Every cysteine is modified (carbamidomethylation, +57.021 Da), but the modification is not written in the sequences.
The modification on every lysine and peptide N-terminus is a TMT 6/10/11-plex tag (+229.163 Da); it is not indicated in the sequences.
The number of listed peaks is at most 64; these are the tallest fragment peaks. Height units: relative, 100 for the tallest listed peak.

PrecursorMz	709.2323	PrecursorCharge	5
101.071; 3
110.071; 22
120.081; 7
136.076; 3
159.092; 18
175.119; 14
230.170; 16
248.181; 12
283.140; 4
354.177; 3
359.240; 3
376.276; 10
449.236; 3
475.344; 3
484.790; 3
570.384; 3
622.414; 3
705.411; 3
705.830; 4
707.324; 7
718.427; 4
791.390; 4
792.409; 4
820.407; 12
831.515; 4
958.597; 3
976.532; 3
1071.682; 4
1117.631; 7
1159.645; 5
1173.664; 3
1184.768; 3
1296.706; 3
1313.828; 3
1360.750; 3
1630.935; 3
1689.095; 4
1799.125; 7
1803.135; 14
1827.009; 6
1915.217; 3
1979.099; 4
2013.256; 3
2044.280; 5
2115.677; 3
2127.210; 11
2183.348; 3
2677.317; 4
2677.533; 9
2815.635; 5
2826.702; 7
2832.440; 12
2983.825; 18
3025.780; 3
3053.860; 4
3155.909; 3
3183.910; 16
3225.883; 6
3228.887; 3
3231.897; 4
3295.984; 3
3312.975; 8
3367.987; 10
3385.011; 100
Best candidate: ELKELIQKELTIGSKLQDAEIAR, probability 90%
PTMs: only the fixed ones | Molecular formula: C147[13C]16H281N35[15N]4O46 | Calculated monoisotopic mass: 3541.1266 Da | Share of listed intensity explained: 21% | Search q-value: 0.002 | Organism: Homo sapiens | Order not fixed by the main ion series: E1-E4, Q7-E9, I12-G13, S14-D18, A19-E20, I21-A22
Fragment matches: {"101.071": "imm(Q)", "175.119": "y1", "230.170": "whole tag", "359.240": "y3", "705.830": "parent-NH3^5", "958.597": "b4", "1071.682": "b5", "1184.768": "b6", "1630.935": "y13", "1799.125": "b9", "2013.256": "b11", "2183.348": "b13", "2983.825": "b18", "3155.909": "a20", "3183.910": "b20"}

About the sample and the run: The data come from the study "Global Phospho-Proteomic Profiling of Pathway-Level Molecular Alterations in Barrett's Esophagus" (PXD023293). Source species: Homo sapiens. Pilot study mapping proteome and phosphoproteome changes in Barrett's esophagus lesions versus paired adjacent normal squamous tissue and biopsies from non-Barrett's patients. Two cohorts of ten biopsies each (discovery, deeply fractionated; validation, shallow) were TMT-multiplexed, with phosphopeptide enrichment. The sample: material: esophageal biopsy; multiplexed: Barrett's esophagus, paired adjacent normal and non-Barrett's control biopsies. Digestion: trypsin. MS used: Q Exactive HF-X. Peaks come from MaxQuant's processed lists, in which most multiply charged fragments are given as 1+.